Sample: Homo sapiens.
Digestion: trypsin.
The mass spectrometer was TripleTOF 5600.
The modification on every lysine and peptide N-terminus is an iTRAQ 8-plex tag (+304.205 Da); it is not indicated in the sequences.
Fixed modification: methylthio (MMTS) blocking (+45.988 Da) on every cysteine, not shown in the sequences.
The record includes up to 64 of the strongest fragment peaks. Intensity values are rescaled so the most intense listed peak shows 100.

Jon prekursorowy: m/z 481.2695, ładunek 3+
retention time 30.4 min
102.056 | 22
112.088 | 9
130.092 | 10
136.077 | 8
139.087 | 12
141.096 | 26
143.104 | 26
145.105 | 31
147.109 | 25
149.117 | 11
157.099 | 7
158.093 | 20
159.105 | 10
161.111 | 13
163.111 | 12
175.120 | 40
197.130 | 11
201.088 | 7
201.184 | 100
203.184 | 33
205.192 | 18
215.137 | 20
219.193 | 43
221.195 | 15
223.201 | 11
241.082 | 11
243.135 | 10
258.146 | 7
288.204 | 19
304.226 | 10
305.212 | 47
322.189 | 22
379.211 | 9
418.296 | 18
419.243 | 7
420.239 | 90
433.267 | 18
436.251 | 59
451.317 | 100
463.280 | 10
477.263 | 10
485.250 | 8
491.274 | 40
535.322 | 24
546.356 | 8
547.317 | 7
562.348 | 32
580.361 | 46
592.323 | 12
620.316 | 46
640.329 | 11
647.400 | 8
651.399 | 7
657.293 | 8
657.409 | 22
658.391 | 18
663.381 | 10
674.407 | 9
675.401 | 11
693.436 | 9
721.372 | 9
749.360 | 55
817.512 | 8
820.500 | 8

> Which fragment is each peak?
451.317 is y1 +K; 580.361 is y2 +E; 693.436 is y3 +L; 420.239 is b1 +D; 491.274 is b2 +A; 620.316 is b3 +E; 749.360 is b4 +E; 562.348 is y2-H2O; 463.280 is a2; 592.323 is a3; 102.056 is imm(E); 305.212 is intact tag

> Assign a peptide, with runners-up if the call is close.
DAEELEK (prob. 99%)

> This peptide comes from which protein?
Spectrin alpha chain, non-erythrocytic 1 (SPTAN1, Q13813), residues 52 to 58.